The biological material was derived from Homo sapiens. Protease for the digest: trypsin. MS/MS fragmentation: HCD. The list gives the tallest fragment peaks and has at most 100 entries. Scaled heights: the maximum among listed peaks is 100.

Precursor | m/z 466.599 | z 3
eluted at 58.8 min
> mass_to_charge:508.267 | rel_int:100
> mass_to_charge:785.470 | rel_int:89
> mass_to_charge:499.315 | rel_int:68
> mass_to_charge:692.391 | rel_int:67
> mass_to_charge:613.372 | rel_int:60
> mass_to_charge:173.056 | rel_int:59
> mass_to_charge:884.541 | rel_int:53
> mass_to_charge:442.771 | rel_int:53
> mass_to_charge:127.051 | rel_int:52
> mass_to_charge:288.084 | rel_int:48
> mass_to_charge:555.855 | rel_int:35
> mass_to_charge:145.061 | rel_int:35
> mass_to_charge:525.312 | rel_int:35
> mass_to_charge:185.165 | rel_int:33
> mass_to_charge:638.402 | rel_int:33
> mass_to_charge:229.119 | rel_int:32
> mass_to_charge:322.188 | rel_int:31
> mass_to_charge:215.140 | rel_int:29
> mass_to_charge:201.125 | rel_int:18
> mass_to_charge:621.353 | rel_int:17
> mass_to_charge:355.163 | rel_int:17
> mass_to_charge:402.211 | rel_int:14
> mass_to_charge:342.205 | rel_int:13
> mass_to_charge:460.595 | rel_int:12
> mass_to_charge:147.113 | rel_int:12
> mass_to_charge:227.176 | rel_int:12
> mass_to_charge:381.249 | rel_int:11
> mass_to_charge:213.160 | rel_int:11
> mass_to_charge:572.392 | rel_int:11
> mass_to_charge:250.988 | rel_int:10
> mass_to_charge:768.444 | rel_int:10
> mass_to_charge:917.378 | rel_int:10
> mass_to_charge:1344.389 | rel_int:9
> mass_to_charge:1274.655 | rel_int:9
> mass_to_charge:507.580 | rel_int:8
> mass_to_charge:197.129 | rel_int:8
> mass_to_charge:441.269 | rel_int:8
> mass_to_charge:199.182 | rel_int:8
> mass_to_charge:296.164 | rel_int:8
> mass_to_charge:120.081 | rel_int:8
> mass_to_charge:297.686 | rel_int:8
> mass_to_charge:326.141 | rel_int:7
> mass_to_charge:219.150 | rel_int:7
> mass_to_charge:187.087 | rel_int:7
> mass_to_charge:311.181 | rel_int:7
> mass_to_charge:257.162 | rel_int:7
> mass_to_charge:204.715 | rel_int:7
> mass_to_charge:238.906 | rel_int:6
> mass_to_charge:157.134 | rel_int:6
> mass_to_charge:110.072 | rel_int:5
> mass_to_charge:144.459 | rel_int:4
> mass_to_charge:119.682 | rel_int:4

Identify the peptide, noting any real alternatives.
1. GDDLIVFLHIQK - firm

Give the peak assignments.
y1 147.113, y4 525.312, y5 638.402, y6 785.470, y7 884.541, y7^2 442.771, y8^2 499.315, y9^2 555.855, y10^2 613.372, b2 173.056, b3 288.084, y2-18 257.162, y6-17 768.444, a2 145.061, p-18^3 460.595, int IV-28 185.165, int LI-28 199.182, int DL-28 201.125, int IV 213.160, int LI 227.176, int DL 229.119, int DLI 342.205, int DLIV 441.269, imm. H 110.072, imm. F 120.081

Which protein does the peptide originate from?
Heparan-sulfate 6-O-sulfotransferase 2 (HS6ST2, Q96MM7), residues 225 to 236.

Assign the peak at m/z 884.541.
The signal at m/z 884.541 corresponds to y7, namely the last 7 residues (VFLHIQK), charge 1+.